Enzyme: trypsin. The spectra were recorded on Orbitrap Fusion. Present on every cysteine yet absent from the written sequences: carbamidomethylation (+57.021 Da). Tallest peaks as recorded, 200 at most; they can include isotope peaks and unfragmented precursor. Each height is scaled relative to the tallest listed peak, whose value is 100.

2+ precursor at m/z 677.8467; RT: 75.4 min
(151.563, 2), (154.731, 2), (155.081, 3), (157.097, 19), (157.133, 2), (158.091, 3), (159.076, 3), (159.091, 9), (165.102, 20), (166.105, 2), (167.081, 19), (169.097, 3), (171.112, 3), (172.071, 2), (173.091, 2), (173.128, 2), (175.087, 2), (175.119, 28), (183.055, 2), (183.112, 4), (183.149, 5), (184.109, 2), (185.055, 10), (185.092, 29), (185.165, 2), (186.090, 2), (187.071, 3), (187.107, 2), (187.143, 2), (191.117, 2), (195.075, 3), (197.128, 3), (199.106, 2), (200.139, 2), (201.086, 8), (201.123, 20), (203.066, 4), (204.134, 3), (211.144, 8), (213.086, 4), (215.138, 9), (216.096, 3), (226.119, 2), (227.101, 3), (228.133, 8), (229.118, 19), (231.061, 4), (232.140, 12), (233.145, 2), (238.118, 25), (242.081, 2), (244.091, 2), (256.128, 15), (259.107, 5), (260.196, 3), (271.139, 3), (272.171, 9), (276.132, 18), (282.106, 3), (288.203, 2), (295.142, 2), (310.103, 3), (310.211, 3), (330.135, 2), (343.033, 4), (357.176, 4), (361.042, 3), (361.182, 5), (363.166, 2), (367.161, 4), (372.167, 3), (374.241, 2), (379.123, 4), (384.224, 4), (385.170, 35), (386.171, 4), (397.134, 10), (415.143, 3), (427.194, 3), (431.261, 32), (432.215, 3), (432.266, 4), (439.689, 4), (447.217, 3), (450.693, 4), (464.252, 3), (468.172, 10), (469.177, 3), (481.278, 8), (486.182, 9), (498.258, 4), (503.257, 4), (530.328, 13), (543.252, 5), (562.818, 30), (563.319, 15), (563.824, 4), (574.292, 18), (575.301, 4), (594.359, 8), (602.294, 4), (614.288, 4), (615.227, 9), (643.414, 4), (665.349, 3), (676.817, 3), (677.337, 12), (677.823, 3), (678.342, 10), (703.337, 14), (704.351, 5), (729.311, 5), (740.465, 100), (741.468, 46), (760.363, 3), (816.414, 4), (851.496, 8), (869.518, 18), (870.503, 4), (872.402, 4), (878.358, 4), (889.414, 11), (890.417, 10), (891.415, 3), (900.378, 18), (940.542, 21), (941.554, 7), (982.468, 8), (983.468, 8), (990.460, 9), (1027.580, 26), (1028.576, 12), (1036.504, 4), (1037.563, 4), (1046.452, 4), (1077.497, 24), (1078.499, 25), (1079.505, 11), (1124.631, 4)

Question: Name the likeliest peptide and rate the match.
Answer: DDPSAEPLVGNIK
Confidence: 99%
Next best: none close

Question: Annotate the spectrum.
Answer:
260.196,y2
374.241,y3
431.261,y4
530.328,y5
643.414,y6
740.465,y7
869.518,y8
940.542,y9
1027.580,y10
1124.631,y11
562.818,y11^2+
231.061,b2
415.143,b4
486.182,b5
615.227,b6
851.496,y8-18
310.103,b3-18
397.134,b4-18
468.172,b5-18
203.066,a2
238.118,int PSA-18
256.128,int PSA
271.139,int VGN
310.211,int PLV
384.224,int LVGN
385.170,int PSAE
481.278,int PLVGN
594.359,int PLVGNI
386.171,int PSAE 13C
432.266,y4 13C
469.177,b5-18 13C
563.319,y11^2+ 13C
563.824,y11^2+ 13C2
741.468,y7 13C
941.554,y9 13C
1028.576,y10 13C
Apparently also in the isolation window: FQSTWEAAAEGR/2 at m/z 676.81, with y1 175.119, y2 232.140, b2 276.132, y3 361.182, b3 363.166, y5 503.257, y6 574.292, y7 703.337, y8 889.414, y9 990.460, y10 1077.497